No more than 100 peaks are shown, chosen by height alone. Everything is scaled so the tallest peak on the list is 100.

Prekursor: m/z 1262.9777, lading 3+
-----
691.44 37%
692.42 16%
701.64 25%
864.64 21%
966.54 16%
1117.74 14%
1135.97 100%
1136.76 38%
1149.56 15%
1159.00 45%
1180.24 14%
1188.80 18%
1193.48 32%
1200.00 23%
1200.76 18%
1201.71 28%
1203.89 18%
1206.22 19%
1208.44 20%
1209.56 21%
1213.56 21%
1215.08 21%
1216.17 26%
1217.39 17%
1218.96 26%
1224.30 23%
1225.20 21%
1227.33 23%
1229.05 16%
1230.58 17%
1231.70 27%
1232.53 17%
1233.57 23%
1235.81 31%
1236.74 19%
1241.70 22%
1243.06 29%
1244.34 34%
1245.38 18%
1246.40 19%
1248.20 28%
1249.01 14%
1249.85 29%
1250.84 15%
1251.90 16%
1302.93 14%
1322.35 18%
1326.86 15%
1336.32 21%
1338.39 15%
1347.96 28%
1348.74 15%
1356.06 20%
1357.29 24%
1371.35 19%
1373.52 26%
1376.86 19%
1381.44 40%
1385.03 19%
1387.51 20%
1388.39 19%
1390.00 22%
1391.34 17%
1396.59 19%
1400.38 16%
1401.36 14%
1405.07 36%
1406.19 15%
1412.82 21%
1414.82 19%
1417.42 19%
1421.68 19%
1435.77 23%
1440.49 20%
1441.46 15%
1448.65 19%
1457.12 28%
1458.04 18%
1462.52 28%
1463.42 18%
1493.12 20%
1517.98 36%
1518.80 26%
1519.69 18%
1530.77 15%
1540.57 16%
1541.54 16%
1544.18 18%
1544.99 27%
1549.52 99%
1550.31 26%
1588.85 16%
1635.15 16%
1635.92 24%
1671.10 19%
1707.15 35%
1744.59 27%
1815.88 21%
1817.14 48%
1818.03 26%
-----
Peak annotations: no assignments
Call: no confident match
Precursor neutral mass: 3785.911 Da

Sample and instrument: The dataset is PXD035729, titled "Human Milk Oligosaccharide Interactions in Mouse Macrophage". Species of origin: Mus musculus. The sample: strain: RAW 264.7; material: macrophage cells; extract: streptavidin enrichment of probe-crosslinked proteins. Enzyme: trypsin. Fragmentation by CID. Fragment m/z values are accurate only to about 0.5.